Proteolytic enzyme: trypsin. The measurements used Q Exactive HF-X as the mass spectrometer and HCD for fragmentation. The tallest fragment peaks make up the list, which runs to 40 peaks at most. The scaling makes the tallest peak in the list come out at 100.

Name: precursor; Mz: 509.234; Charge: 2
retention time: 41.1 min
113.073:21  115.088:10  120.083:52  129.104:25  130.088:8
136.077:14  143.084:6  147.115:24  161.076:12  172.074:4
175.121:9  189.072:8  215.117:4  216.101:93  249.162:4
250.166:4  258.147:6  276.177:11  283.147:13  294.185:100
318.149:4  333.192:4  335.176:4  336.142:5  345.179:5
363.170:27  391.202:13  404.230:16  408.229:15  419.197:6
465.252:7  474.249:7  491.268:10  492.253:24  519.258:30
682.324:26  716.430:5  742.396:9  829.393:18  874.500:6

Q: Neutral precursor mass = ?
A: 1016.453 Da. Working: subtract the proton mass 1.00728 from the m/z, then multiply by 2.

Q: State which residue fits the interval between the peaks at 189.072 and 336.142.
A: Gap: 147.070 | Match: phenylalanine (F) | Residue mass: 147.068

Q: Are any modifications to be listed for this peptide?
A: No modifications to list.

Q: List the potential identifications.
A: GMFYDATGR (firm)

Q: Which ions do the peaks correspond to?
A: 120.083 (imm(F)), 136.077 (imm(Y)), 161.076 (a2), 175.121 (y1), 189.072 (b2), 215.117 (y2-NH3), 333.192 (y3), 336.142 (b3), 404.230 (y4), 519.258 (y5), 682.324 (y6), 829.393 (y7)

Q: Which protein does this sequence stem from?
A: Penicillin-binding protein 2 (KII88_02295, A0AB35FXR7, Leuconostoc gelidum), residues 72 to 80 (shared; other genes: 2).

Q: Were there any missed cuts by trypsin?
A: Missed cleavages: none.

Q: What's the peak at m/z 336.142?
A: Identity of m/z 336.142: b3 - the first 3 residues (GMF), charge 1+.